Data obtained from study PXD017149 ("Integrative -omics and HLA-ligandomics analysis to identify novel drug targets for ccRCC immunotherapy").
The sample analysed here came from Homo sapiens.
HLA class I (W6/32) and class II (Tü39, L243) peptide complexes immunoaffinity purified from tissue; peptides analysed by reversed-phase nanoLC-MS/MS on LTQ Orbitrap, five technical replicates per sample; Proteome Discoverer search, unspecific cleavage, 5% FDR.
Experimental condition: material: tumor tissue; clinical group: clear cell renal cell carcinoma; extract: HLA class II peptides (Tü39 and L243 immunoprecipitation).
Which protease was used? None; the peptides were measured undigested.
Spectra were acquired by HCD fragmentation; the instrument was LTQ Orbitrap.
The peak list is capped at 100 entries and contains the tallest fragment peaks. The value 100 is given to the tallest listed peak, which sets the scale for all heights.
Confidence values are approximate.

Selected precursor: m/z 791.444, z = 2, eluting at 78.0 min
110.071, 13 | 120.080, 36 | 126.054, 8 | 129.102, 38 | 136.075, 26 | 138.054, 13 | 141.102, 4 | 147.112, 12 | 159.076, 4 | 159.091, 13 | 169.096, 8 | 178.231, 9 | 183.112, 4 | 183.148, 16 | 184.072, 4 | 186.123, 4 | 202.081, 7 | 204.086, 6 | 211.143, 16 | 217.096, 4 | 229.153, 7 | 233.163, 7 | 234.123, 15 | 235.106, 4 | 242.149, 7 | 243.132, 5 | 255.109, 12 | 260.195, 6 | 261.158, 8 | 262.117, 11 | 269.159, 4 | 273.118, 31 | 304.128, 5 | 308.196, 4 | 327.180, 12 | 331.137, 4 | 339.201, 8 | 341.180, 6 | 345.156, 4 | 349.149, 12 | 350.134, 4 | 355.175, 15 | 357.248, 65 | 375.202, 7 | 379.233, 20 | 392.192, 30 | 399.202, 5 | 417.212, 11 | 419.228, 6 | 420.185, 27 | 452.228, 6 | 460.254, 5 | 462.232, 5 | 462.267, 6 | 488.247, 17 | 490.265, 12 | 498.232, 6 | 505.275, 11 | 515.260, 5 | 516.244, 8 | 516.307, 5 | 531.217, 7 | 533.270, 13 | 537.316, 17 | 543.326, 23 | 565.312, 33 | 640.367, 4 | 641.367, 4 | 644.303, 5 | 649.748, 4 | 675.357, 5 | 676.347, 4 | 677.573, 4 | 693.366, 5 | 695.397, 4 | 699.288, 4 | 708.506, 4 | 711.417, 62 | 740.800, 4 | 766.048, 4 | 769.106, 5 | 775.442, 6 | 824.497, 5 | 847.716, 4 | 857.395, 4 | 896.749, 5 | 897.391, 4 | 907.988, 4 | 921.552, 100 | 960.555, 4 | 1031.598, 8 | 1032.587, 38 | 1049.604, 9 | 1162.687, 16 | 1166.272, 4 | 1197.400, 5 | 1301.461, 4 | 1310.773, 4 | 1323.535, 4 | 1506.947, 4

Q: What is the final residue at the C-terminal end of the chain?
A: K, that is, lysine.

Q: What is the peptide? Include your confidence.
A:
  ASNFLQPLPAWPIK (prob. 99%)

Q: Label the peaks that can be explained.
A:
| m/z | ion |
|---|---|
| 921.552 | y8 |
| 357.248 | y3 |
| 711.417 | y6 |
| 1032.587 | y9-17 |
| 129.102 | y1-18 |
| 120.080 | imm F |
| 565.312 | int. PLPAW |
| 273.118 | b3 |
| 392.192 | a4 |
| 420.185 | b4 |
| 543.326 | y4 |
| 379.233 | int. PLPA |
| 183.148 | int. PL-28 |
| 211.143 | int. PL |
| 1162.687 | y10 |
| 355.175 | int. PAW |
| 234.123 | int. NF-28 |
| 533.270 | b5 |
| 159.091 | imm W |
| 147.112 | y1 |
| 349.149 | int. SNF |
| 255.109 | b3-18 |
| 262.117 | int. NF |
| 505.275 | a5 |
| 1049.604 | y9 |
| 169.096 | int. PA |
| 516.244 | b5-17 |
| 339.201 | int. LQP |
| 261.158 | int. FL |
| 233.163 | int. FL-28 |
| 242.149 | int. LQ |
| 202.081 | int. SN |
| 375.202 | int. NFL |
| 260.195 | y2 |
| 452.228 | int. PAWP |
| 644.303 | b6-17 |
| 824.497 | y7 |
| 515.260 | b5-18 |
| 462.232 | int. SNFL |
| 308.196 | int. PLP |
| 184.072 | int. SN-18 |
| 159.076 | b2 |
| 331.137 | int. SNF-18 |
| 141.102 | int. PA-28 |

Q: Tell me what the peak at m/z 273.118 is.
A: m/z: 273.118 | Ion: b3 | Description: the first 3 residues (ASN), charge 1+